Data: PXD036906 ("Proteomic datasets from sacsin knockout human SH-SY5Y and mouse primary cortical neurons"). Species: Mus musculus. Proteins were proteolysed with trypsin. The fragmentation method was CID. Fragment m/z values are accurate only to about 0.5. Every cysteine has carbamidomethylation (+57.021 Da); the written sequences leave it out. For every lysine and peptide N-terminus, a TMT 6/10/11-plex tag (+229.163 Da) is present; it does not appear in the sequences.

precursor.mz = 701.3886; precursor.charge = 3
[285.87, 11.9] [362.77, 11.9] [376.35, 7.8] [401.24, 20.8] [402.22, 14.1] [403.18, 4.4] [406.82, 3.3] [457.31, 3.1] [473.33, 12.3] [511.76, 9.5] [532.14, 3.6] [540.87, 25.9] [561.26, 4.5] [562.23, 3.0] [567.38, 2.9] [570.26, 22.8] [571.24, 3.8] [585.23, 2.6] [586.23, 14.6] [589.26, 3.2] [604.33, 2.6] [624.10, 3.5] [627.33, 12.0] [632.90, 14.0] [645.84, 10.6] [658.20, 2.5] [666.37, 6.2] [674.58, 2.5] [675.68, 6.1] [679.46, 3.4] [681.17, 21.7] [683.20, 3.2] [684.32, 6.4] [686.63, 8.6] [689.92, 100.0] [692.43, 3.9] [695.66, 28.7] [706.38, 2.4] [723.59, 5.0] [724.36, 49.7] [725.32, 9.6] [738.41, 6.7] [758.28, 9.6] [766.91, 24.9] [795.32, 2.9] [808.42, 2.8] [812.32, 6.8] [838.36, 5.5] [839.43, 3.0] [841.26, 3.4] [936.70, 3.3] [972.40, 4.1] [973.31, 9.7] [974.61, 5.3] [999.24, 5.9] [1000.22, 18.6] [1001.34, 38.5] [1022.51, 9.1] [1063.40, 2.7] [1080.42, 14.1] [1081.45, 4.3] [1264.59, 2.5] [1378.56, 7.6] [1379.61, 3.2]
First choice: RTPNNPGNPSNPGPPK
Match confidence: very strong
Modifications: only the fixed ones
Precursor mass error: +0.3 ppm
Backbone bonds with an ion: 10 of 15
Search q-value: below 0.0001
Source protein: Voltage-dependent P/Q-type calcium channel subunit alpha-1A (Cacna1a, P97445)
Stretches of unproven order: R1-T2, P3-N5, P6-N8
Peak assignments:
[285.87, 11.9](y3++) [362.77, 11.9](y5++) [376.35, 7.8](y1) [401.24, 20.8](?) [402.22, 14.1](?) [403.18, 4.4](?) [406.82, 3.3](b5++) [457.31, 3.1](?) [473.33, 12.3](y2) [511.76, 9.5](y8++) [532.14, 3.6](?) [540.87, 25.9](b8++) [561.26, 4.5](?) [562.23, 3.0](?) [567.38, 2.9](?) [570.26, 22.8](y3) [571.24, 3.8](y3 iso1) [585.23, 2.6](?) [586.23, 14.6](?) [589.26, 3.2](b9++) [604.33, 2.6](?) [624.10, 3.5](?) [627.33, 12.0](y4) [632.90, 14.0](b10++) [645.84, 10.6](y11++) [658.20, 2.5](?) [666.37, 6.2](?) [674.58, 2.5](?) [675.68, 6.1](?) [679.46, 3.4](?) [681.17, 21.7](?) [683.20, 3.2](?) [684.32, 6.4](?) [686.63, 8.6](?) [689.92, 100.0](b11++) [692.43, 3.9](?) [695.66, 28.7](precursor-H2O+++) [706.38, 2.4](y5-H2O) [723.59, 5.0](?) [724.36, 49.7](y5) [725.32, 9.6](y5 iso1) [738.41, 6.7](b12++) [758.28, 9.6](b13-NH3++ or b13-H2O++) [766.91, 24.9](b13++) [795.32, 2.9](b5-NH3) [808.42, 2.8](y14++) [812.32, 6.8](b5) [838.36, 5.5](y6) [839.43, 3.0](y6 iso1) [841.26, 3.4](?) [936.70, 3.3](?) [972.40, 4.1](?) [973.31, 9.7](?) [974.61, 5.3](?) [999.24, 5.9](?) [1000.22, 18.6](?) [1001.34, 38.5](?) [1022.51, 9.1](y8) [1063.40, 2.7](?) [1080.42, 14.1](b8) [1081.45, 4.3](b8 iso1) [1264.59, 2.5](b10) [1378.56, 7.6](b11) [1379.61, 3.2](b11 iso1)